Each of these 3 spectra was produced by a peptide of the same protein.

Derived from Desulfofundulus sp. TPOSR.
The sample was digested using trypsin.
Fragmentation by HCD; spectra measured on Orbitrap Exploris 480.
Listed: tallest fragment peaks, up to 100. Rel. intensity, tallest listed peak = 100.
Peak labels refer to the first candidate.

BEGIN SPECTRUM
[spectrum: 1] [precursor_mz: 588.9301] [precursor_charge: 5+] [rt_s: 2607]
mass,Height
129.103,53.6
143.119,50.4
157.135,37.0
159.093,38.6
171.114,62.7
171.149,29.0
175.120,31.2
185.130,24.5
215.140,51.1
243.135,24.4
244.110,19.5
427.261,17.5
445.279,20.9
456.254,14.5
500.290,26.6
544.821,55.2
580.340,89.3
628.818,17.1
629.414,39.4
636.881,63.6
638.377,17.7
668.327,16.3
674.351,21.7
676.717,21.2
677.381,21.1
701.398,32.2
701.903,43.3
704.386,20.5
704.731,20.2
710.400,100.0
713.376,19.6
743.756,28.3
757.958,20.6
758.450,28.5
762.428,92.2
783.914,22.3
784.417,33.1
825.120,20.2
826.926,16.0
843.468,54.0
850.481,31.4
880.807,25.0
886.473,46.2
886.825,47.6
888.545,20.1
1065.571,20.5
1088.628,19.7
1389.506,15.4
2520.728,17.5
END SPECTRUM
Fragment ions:
175.12 y(1) +R
629.41 y(6)
888.55 y(8) +MK
1088.63 y(10) +AE
544.82 y(10)^2+
580.34 y(11)^2+ +A
636.88 y(12)^2+ +L
701.40 y(13)^2+ +E
757.96 y(14)^2+ +L
850.48 y(16)^2+ +NA
676.72 y(19)^3+ +AEK
710.40 y(20)^3+ +T
762.43 y(22)^3+ +GV
843.47 y(24)^3+ +GW
886.47 y(25)^3+ +E
171.11 b(2) +VA
713.38 b(7)
500.29 y(9)-H2O^2+
143.12 a(2)
157.14 internal AI-CO
185.13 internal AI
215.14 internal IE-CO
243.14 internal IE
244.11 internal GW
159.09 Imm-W
701.90 y(13)^2+ iso1
Peptide call: VAIEGWGVTAEKNALELAAEMKGLGVKR
Conf.: 0.99

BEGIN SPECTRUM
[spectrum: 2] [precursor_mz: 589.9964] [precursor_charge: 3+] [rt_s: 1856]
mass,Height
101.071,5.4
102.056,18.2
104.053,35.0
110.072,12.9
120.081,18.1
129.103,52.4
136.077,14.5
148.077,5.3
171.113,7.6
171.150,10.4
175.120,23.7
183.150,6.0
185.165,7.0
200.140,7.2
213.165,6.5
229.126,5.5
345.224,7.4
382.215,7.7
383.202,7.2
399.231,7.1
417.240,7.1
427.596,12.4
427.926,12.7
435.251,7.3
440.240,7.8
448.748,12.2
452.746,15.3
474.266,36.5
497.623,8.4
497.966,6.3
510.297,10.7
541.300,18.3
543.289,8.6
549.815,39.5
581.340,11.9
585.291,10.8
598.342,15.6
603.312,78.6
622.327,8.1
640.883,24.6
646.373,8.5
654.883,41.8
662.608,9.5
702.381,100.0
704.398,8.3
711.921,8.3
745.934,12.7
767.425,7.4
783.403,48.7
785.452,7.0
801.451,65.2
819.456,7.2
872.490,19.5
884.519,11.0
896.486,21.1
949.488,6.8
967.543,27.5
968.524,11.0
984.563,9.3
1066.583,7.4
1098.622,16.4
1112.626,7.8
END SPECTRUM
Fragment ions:
175.12 y(1) +R
345.22 y(3) +VA
474.27 y(4) +E
603.31 y(5) +E
702.38 y(6) +V
801.45 y(7) +V
872.49 y(8) +A
783.40 b(8)
896.49 b(9) +L
448.75 b(9)^2+
1066.58 b(11) +AV
541.30 y(10)-H2O^2+
383.20 b(8)-H2O^2+
440.24 b(9)-NH3^2+
171.11 internal AV
102.06 Imm-E
Peptide call: DGTLKGPNLAVVEEVAR
Conf.: 0.99

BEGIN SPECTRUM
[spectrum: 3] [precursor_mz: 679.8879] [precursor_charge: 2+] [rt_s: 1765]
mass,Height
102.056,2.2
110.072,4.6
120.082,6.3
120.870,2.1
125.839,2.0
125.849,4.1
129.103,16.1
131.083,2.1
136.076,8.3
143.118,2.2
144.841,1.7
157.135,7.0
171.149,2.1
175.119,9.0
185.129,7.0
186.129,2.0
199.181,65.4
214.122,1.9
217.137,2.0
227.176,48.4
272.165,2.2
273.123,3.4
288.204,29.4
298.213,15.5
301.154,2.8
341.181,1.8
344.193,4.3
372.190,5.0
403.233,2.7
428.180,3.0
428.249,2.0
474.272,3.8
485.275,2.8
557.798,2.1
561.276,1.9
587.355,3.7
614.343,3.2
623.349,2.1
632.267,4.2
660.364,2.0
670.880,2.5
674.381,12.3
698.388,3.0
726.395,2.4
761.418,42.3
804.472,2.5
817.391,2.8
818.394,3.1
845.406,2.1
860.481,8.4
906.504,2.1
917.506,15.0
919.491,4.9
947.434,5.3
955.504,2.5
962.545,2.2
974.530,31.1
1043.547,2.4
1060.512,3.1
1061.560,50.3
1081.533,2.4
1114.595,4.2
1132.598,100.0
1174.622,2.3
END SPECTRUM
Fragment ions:
175.12 y(1) +R
288.20 y(2) +L
403.23 y(3) +D
474.27 y(4) +A
587.36 y(5) +L
674.38 y(6) +S
761.42 y(7) +S
860.48 y(8) +V
917.51 y(9) +G
974.53 y(10) +G
1061.56 y(11) +S
1132.60 y(12) +A
623.35 y(13)^2+ +I
227.18 b(2) +II
298.21 b(3) +A
1043.55 y(11)-H2O
1114.60 y(12)-H2O
557.80 y(12)-H2O^2+
614.34 y(13)-H2O^2+
199.18 a(2)
670.88 parent-H2O^2+
157.14 internal IA-CO
185.13 internal IA
273.12 internal ASGG
301.15 internal SGGV
Peptide call: IIASGGVSSLADLR
Conf.: 0.99

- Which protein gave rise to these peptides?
  1-(5-phosphoribosyl)-5-[(5-phosphoribosylamino)methylideneamino] imidazole-4-carboxamide isomerase (hisA, A0A1M6IUJ5, Desulfofundulus thermosubterraneus).

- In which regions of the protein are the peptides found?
  VAIEGWGVTAEKNALELAAEMKGLGVKR (135-162), DGTLKGPNLAVVEEVAR (171-187), IIASGGVSSLADLR (193-206).

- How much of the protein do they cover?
  59 of 248 residues, which is 24%.